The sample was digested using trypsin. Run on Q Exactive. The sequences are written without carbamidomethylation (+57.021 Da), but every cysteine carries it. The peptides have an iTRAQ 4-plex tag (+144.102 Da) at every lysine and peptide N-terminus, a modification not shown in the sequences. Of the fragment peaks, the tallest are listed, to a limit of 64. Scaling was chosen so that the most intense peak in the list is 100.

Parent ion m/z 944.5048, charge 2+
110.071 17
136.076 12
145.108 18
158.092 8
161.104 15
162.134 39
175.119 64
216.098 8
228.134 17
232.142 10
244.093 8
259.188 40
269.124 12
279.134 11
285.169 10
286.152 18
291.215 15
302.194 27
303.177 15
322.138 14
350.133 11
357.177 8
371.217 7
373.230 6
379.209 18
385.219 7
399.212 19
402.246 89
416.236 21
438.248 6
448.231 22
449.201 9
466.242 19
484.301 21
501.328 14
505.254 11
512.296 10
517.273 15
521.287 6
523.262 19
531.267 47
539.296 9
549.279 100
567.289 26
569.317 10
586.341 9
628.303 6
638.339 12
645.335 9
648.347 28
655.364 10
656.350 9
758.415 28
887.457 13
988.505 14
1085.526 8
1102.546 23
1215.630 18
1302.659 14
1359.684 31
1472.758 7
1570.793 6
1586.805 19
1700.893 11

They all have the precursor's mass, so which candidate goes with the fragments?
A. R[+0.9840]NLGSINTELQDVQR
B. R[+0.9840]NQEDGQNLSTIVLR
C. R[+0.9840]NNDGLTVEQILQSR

Answer: A, R[+0.9840]NLGSINTELQDVQR. Series b and y, matched ions: 17 for A, 5 for B and 5 for C.

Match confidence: 90%
Peak assignments:
175.12  y1
303.18  y2
402.25  y3
517.27  y4
645.34  y5
758.42  y6
887.46  y7
988.51  y8
1102.55  y9
1215.63  y10
1302.66  y11
1359.68  y12
1472.76  y13
1586.81  y14
302.19  b1
416.24  b2
586.34  b4
158.09  y1-NH3
285.17  y2-H2O
286.15  y2-NH3
385.22  y3-NH3
628.30  y5-NH3
1085.53  y9-NH3
399.21  b2-NH3
512.30  b3-NH3
569.32  b4-NH3
655.36  b5-H2O
656.35  b5-NH3
501.33  a3
216.10  int(NT)
228.13  int(NL)
244.09  int(QD)
357.18  int(LQD)
145.11  intact tag